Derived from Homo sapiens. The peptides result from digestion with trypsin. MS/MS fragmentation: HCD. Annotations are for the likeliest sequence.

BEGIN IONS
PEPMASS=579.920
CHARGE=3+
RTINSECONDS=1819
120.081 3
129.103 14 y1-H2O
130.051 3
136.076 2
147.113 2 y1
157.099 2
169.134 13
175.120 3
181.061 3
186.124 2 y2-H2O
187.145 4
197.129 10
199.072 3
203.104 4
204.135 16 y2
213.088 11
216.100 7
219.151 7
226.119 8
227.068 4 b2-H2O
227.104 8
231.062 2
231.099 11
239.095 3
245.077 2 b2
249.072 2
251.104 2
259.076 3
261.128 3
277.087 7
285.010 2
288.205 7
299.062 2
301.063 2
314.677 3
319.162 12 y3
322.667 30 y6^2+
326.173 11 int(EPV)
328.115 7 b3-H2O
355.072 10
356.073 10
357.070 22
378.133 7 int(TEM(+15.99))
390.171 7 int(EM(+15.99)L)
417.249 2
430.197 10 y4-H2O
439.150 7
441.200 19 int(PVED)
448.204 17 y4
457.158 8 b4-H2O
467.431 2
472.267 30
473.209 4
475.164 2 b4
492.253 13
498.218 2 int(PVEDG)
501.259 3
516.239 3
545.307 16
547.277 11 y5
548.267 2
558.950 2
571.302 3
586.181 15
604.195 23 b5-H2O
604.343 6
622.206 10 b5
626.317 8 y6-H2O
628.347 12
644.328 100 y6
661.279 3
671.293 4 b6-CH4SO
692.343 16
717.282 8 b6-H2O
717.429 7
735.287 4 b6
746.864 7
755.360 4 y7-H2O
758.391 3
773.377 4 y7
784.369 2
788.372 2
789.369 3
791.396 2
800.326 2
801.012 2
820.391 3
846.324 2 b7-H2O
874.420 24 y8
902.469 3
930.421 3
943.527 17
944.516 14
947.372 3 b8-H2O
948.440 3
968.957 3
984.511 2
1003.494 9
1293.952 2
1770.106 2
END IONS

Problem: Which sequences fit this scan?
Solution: EDTEM(+15.99)LETEPVEDGK (99%)

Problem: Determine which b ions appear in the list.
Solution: b2, b4, b5 and b6.

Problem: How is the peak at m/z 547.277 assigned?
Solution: The ion at m/z 547.277 is y5, corresponding to the last 5 residues (VEDGK), charge 1+.

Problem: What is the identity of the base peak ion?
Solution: m/z 644.328 = y6; the last 6 residues (PVEDGK), charge 1+.

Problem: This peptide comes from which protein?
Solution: Mitogen-activated protein kinase 6 (MAPK6, Q16659), residues 637 to 651.